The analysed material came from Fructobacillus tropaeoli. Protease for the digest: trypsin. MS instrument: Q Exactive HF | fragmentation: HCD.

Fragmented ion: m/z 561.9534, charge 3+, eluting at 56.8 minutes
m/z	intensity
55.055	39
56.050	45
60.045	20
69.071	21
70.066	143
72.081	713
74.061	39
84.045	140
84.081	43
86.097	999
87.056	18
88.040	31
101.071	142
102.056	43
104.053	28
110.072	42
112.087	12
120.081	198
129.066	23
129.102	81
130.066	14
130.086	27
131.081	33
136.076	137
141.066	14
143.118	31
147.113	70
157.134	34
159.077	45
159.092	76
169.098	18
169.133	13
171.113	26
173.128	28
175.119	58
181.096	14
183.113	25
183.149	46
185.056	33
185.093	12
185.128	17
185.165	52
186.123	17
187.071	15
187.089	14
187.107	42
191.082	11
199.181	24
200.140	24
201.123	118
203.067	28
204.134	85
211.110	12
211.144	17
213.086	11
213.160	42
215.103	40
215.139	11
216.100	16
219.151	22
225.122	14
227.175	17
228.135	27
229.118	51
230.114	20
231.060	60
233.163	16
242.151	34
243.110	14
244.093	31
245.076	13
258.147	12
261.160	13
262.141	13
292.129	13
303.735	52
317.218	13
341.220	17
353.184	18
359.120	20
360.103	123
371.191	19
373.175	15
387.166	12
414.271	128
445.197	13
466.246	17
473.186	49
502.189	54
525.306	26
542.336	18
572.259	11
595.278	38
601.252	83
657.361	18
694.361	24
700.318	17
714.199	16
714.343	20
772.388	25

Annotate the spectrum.
- 70.07: imm(P)
- 72.08: imm(V)
- 74.06: y1++
- 84.05: imm(E-H2O)
- 84.08: imm(K-NH3)
- 86.10: imm(L/I)
- 88.04: a1
- 101.07: imm(Q)
- 102.06: imm(E)
- 129.10: y1-H2O
- 130.09: y1-NH3
- 143.12: int(IG-CO)
- 147.11: y1
- 171.11: int(IG)
- 183.15: int(PI-CO)
- 185.17: int(VL-CO)
- 186.12: y2-H2O
- 187.11: y2-NH3
- 200.14: int(QV-CO)
- 203.07: a2
- 204.13: y2
- 211.14: int(PI)
- 213.16: int(VL)
- 215.10: int(VD)
- 228.14: int(QV)
- 231.06: b2
- 242.15: int(IQ)
- 244.09: int(DQ)
- 245.08: int(DE)
- 317.22: y3
- 341.22: int(IQV)
- 353.18: int(EIQ-H2O)
- 359.12: int(DDQ)
- 360.10: b3
- 371.19: int(EIQ)
- 414.27: y4
- 473.19: b4
- 525.31: y5-NH3
- 542.34: y5
- 601.25: b5
- 657.36: y6
- 700.32: b6
- 772.39: y7

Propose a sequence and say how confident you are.
DDEIQVLVDDQPIGK
Confidence in the match: 0.99
Other contenders: none in contention